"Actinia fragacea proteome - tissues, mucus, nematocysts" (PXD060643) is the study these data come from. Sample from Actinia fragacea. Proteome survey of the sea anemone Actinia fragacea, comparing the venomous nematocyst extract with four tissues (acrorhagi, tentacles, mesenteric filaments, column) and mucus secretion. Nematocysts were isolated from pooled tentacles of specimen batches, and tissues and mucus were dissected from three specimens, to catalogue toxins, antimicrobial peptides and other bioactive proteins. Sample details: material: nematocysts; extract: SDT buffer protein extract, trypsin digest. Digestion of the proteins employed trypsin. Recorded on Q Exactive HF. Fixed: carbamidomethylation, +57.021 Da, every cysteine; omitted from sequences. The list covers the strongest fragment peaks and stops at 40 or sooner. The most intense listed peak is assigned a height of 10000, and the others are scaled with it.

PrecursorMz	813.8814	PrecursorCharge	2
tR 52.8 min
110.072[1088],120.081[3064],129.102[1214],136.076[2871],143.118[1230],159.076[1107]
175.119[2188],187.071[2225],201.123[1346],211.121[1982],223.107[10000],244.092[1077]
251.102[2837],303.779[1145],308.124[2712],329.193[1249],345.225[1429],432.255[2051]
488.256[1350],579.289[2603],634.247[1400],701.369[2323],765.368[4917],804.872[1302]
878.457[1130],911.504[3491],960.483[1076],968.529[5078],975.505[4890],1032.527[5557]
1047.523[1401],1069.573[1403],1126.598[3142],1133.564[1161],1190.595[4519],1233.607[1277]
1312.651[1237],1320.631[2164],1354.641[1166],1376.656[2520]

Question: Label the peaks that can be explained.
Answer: 175.119 is y1 +R | 345.225 is y3 +GL | 432.255 is y4 +S | 579.289 is y5 +M[Oxidation] | 765.368 is y6 +W | 878.457 is y7 +I | 975.505 is y8 +P | 488.256 is y8^2 | 1032.527 is y9 +G | 1133.564 is y10 +T | 1190.595 is y11 +G | 1376.656 is y13 +GE | 251.102 is b2 +SY | 308.124 is b3 +G | 701.369 is y6-64 | 911.504 is y8-64 | 968.529 is y9-64 | 1069.573 is y10-64 | 1126.598 is y11-64 | 634.247 is b7-18 | 223.107 is a2 | 804.872 is precursor-18^2 | 159.076 is internal-GT | 187.071 is internal-GE | 244.092 is internal-GEG | 136.076 is immonium Y

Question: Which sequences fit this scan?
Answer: SYGEGTGPIWM[Oxidation]SGLR (secure)

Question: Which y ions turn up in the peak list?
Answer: y1, y3, y4, y5, y6, y7, y8, y9, y10, y11 and y13.

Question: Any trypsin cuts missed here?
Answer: No missed sites.

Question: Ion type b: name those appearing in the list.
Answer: b2 and b3.

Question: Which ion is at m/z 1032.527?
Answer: m/z 1032.527 = y9; the last 9 residues (GPIWMSGLR), charge 1+.